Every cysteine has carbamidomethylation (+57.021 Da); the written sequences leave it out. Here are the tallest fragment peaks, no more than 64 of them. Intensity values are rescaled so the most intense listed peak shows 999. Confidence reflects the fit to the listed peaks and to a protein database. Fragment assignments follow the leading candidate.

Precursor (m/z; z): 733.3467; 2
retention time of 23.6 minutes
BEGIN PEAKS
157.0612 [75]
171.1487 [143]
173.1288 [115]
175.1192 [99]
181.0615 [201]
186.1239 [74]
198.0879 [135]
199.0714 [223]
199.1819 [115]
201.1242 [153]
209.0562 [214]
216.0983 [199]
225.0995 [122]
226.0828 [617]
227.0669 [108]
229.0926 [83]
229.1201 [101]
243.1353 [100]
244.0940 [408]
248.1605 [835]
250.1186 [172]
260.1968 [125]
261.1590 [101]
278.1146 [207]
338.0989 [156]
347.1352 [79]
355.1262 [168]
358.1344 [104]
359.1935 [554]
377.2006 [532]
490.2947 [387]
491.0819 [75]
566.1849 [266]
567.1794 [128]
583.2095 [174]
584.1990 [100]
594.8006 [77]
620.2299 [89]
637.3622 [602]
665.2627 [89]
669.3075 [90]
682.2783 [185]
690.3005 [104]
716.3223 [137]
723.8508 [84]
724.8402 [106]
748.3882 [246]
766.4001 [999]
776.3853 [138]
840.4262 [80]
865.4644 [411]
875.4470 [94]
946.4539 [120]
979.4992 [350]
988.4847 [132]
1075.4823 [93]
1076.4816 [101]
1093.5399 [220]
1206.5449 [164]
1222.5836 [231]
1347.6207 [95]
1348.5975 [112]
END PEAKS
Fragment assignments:
248.1605	y2
377.2006	y3
490.2947	y4
637.3622	y5
766.4001	y6
865.4644	y7
979.4992	y8
1093.5399	y9
1222.5836	y10
244.0940	b2
359.1935	y3-H2O
748.3882	y6-H2O
226.0828	b2-H2O
227.0669	b2-NH3
355.1262	b3-H2O
583.2095	b5-H2O
584.1990	b5-NH3
682.2783	b6-H2O
216.0983	a2
724.8402	p-NH3(2+)
201.1242	internal VE-CO
229.0926	internal NN
229.1201	internal VE
243.1353	internal IE
261.1590	internal FI
358.1344	internal NEN
Proposed peptide: ENENNVEFIETK
How sure: secure, 99%
PTMs: none; Elemental formula: C62H96N16O25; Theoretical neutral mass: 1464.6733 Da; Mass error: +3.8 ppm

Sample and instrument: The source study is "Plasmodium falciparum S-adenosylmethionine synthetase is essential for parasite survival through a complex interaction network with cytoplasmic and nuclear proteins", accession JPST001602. Experimental condition: organism: Plasmodium falciparum; strain: NF54; extract: streptavidin pull-down of biotinylated proteins; method: nanoLC-MS/MS Orbitrap Exploris 480 DDA positive mode. Proteolysis was carried out with trypsin. Method used for fragmentation: HCD.